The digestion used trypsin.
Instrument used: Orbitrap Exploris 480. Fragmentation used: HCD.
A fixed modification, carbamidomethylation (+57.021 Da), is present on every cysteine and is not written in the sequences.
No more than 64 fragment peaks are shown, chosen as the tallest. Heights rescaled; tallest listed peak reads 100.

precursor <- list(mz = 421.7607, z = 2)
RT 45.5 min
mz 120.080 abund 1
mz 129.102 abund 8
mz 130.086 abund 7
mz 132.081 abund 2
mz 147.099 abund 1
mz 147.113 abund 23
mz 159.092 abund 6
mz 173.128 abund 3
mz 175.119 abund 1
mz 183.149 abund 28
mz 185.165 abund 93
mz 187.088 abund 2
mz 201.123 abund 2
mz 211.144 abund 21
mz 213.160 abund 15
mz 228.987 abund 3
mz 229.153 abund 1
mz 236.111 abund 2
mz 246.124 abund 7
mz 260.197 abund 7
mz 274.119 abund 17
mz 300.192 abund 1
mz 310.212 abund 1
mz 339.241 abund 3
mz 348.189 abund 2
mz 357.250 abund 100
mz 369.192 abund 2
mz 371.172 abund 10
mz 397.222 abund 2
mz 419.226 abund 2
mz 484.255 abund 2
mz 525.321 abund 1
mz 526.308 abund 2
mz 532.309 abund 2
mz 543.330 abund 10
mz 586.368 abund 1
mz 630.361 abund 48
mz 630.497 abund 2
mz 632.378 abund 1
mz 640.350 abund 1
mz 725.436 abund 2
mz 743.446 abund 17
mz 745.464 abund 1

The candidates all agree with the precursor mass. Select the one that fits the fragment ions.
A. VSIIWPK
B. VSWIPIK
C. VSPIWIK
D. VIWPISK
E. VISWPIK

Candidate E, VISWPIK.

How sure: firm, 99%
Matched peaks:
m/z 129.102: y1-H2O+
m/z 130.086: y1-NH3+
m/z 147.113: y1+
m/z 159.092: immonium W
m/z 173.128: int IS-CO
m/z 183.149: int PI-CO
m/z 185.165: a2+
m/z 201.123: int IS
m/z 211.144: int PI
m/z 213.160: b2+
m/z 246.124: int SW-CO
m/z 260.197: y2+
m/z 274.119: int SW
m/z 300.192: b3+
m/z 339.241: y3-H2O+
m/z 357.250: y3+
m/z 371.172: int SWP
m/z 397.222: int WPI
m/z 484.255: int ISWP
m/z 525.321: y4-H2O+
m/z 526.308: y4-NH3+
m/z 543.330: y4+
m/z 630.361: y5+
m/z 725.436: y6-H2O+
m/z 743.446: y6+